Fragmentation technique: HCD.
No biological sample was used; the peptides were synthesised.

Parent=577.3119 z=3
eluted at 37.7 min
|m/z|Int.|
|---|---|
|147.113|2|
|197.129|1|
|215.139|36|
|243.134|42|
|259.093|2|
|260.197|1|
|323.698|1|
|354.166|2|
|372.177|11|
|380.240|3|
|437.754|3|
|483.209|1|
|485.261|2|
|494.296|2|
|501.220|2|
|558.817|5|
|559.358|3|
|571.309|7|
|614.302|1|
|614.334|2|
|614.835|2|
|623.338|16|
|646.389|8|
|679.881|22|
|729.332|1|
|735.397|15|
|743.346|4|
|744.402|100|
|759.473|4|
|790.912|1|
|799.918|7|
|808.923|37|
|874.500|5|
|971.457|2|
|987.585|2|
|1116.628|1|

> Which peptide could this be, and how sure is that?
LEELEEIDLSGNKLK (0.99)

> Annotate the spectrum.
[(147.11, "y(1)"), (260.20, "y(2)"), (559.36, "y(5)"), (646.39, "y(6)"), (323.70, "y(6)++"), (759.47, "y(7)"), (380.24, "y(7)++"), (874.50, "y(8)"), (437.75, "y(8)++"), (987.59, "y(9)"), (494.30, "y(9)++"), (1116.63, "y(10)"), (558.82, "y(10)++"), (623.34, "y(11)++"), (679.88, "y(12)++"), (744.40, "y(13)++"), (808.92, "y(14)++"), (243.13, "b(2)"), (372.18, "b(3)"), (485.26, "b(4)"), (614.30, "b(5)"), (743.35, "b(6)"), (971.46, "b(8)"), (614.33, "y(11)-H2O++"), (735.40, "y(13)-H2O++"), (799.92, "y(14)-H2O++"), (354.17, "b(3)-H2O"), (215.14, "a(2)"), (571.31, "precursor-H2O+++"), (259.09, "internal-EE"), (501.22, "internal-EELE"), (614.84, "y(11)-H2O++ M+1")]

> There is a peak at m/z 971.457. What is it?
For m/z 971.457, the assignment is b(8): the first 8 residues (LEELEEID), charge 1+.

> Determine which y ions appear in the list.
y1, y2, y5, y6, y7, y8, y9, y10, y11, y12, y13 and y14.

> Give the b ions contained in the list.
b2, b3, b4, b5, b6 and b8.

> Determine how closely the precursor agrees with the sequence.
With a calculated m/z of 577.3121, the error comes to -0.4 ppm.